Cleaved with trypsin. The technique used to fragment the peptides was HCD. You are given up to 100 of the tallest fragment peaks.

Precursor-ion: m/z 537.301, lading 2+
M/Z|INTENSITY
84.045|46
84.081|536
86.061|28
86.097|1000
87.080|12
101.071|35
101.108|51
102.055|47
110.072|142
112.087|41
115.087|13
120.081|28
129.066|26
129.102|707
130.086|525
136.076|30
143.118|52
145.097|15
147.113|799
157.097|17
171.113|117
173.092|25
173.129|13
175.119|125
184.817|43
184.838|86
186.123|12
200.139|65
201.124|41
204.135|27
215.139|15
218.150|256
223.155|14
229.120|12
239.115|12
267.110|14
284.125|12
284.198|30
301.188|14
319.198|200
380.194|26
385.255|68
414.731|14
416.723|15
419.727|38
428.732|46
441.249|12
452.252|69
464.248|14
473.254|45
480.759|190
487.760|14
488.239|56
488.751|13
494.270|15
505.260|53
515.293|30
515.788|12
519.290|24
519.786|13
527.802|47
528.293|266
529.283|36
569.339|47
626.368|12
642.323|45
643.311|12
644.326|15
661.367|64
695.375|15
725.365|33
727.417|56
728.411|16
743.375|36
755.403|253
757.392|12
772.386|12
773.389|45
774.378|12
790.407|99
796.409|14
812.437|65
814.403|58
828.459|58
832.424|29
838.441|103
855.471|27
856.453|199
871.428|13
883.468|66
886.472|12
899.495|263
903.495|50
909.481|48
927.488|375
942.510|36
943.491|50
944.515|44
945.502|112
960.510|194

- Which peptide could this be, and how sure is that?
  LGLERGETAK [99%]

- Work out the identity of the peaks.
  84.045 [imm(E-H2O)] | 84.081 [imm(K-NH3)] | 86.097 [imm(L/I)] | 101.108 [imm(K)] | 102.055 [imm(E)] | 112.087 [imm(R-NH3)] | 129.102 [y1-H2O] | 130.086 [y1-NH3] | 143.118 [a2] | 145.097 [internal TA-CO] | 147.113 [y1] | 171.113 [b2] | 173.092 [internal TA] | 200.139 [y2-H2O] | 201.124 [y2-NH3] | 218.150 [y2] | 284.198 [b3] | 301.188 [y3-H2O] | 319.198 [y3] | 419.727 [b8-H2O^2] | 428.732 [b8^2] | 452.252 [y8^2] | 464.248 [b9^2] | 480.759 [y9^2] | 488.239 [y5-NH3] | 505.260 [y5] | 528.293 [prec-H2O^2] | 569.339 [b5] | 626.368 [b6] | 661.367 [y6] | 755.403 [b7] | 772.386 [y7-H2O] | 773.389 [y7-NH3] | 790.407 [y7] | 828.459 [a8] | 838.441 [b8-H2O] | 856.453 [b8] | 886.472 [y8-NH3] | 899.495 [a9] | 903.495 [y8] | 909.481 [b9-H2O] | 927.488 [b9] | 942.510 [y9-H2O] | 943.491 [y9-NH3] | 960.510 [y9]

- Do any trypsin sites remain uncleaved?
  1 missed: after R5.